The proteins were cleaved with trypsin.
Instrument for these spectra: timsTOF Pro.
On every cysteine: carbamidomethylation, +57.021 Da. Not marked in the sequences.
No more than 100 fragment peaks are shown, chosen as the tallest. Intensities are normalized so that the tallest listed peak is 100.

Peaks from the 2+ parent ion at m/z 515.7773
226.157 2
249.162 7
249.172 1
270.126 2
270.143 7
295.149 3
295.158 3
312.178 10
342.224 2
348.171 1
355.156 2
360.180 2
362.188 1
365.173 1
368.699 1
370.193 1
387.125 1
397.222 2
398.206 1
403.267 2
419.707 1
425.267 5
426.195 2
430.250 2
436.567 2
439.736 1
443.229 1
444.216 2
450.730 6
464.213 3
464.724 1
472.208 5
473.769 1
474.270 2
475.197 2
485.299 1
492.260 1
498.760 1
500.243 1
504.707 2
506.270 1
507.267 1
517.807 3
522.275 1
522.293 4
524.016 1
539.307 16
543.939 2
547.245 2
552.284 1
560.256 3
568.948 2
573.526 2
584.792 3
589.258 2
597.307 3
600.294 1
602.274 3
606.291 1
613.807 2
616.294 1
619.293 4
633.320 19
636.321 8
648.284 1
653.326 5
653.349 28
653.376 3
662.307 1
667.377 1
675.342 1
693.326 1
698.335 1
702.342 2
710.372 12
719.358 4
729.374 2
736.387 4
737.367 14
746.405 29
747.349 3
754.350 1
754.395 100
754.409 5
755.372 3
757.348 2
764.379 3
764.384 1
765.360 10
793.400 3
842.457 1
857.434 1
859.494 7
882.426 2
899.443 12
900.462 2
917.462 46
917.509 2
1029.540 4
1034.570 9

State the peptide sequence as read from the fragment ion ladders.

The precursor, m/z 515.7773 with charge state 2+, has neutral mass 1029.540 Da.

y ladder (C-terminus first), start = water + proton (19.018):
y2 312.178: +293.160 = possibly H + R (order not shown)
y3 425.267: +113.089 = L/I
y4 539.307: +114.040 = N
y5 653.349: +114.042 = N
y6 754.395: +101.046 = T
y7 917.462: +163.067 = Y
MH+ - last y ion: 113.09 = L/I

Reading, N- to C-terminus: LYTNNL[gap 293.160] (unresolved stretches are given as masses). L is written for L/I.

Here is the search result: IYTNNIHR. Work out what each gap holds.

293.160: HR, 293.160 by calculation
Calculated mass 1029.536 Da; observed 1029.540 Da.

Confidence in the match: 0.99
Explained peaks:
mz,ion
249.162,a2
295.149,y2-NH3
312.178,y2
368.699,y6-H2O^2
425.267,y3
443.229,internal TNNI
507.267,prec-NH3^2
522.275,y4-NH3
539.307,y4
589.258,b5-NH3
606.291,b5
636.321,y5-NH3
653.349,y5
702.342,b6-NH3
736.387,y6-H2O
737.367,y6-NH3
754.395,y6
899.443,y7-H2O
917.462,y7